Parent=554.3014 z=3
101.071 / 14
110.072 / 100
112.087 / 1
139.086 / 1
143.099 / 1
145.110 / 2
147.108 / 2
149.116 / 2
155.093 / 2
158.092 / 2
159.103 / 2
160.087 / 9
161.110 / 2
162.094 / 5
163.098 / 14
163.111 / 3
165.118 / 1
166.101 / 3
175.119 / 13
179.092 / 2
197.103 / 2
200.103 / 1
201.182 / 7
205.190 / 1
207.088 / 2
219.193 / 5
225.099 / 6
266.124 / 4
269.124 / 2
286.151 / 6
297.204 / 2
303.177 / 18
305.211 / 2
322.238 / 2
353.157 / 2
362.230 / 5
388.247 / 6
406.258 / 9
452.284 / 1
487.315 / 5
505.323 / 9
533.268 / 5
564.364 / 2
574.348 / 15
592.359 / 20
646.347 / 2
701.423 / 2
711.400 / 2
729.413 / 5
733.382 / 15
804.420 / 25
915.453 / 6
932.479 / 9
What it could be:
- [iTRAQ8plex]-TVSHQASLTEQR (confidence 99%)
Precursor error: -1.4 ppm
Fragment assignments:
101.071 imm(Q)
110.072 imm(H)
112.087 imm(R-NH3)
158.092 y1-NH3
175.119 y1
197.103 internal SH-CO
200.103 internal QA
207.088 internal SH-H2O
225.099 internal SH
266.124 internal HQ
286.151 y2-NH3
303.177 y2
305.211 whole tag
353.157 internal SHQ
406.258 b1
487.315 b2-H2O
505.323 b2
533.268 y4
564.364 a3
574.348 b3-H2O
592.359 b3
646.347 y5
701.423 a4
711.400 b4-H2O
729.413 b4
733.382 y6
804.420 y7
915.453 y8-NH3
932.479 y8

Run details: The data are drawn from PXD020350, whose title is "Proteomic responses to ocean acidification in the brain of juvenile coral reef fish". Species: Acanthochromis polyacanthus. Sample conditions: material: whole brain; time: juvenile, 5 weeks old; extract: protein, tryptic peptides, SCX fractionated; mixed channels: control and elevated CO2 (short-term, long-term, inter-generational) for sensitive and tolerant parental phenotypes. Peptides were produced with trypsin as the protease. The instrument used was Q Exactive HF.